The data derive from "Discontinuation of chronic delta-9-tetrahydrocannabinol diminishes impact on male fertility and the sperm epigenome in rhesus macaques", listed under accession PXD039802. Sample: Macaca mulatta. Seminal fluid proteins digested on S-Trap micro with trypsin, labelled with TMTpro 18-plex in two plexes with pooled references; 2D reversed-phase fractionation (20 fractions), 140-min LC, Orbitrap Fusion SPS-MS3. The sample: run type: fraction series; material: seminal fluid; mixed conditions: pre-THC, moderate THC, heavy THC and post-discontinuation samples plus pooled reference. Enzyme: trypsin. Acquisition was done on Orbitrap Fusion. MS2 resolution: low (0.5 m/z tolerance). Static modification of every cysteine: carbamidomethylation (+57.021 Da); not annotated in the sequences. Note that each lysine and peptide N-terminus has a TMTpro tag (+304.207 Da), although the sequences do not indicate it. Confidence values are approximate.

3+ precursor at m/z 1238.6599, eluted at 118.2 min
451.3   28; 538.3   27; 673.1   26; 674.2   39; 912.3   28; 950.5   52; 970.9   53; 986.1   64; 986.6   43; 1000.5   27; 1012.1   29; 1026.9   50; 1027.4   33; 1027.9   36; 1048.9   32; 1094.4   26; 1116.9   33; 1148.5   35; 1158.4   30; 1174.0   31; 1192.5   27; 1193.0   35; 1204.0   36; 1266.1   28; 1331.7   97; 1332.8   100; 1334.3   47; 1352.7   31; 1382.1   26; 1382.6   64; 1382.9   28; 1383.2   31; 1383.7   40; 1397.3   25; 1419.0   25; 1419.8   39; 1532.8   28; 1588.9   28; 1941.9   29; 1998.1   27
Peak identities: 451.3 -> y1 +K, 538.3 -> y2 +S, 950.5 -> y6, 1331.7 -> y10, 1419.0 -> y11 +S, 970.9 -> b15²⁺, 1027.4 -> b16²⁺ +L, 1148.5 -> b18²⁺ +IE, 1192.5 -> b19²⁺ +S, 1332.8 -> b22²⁺ +GPQ, 1382.6 -> b23²⁺ +V, 1588.9 -> b27²⁺, 912.3 -> b14-H2O²⁺, 1266.1 -> y21-NH3²⁺ or y21-H2O²⁺
Proposed peptides:
* EISCDSGLGCQ[+0.9840]DTLVLIESGPQVSLVLSK | doubtful, 25%
* EISCDSGLGCQDTLVLIESGPQVSLVLSK as its M+1 isotope | doubtful, 25%
Measured neutral mass: 3712.958 Da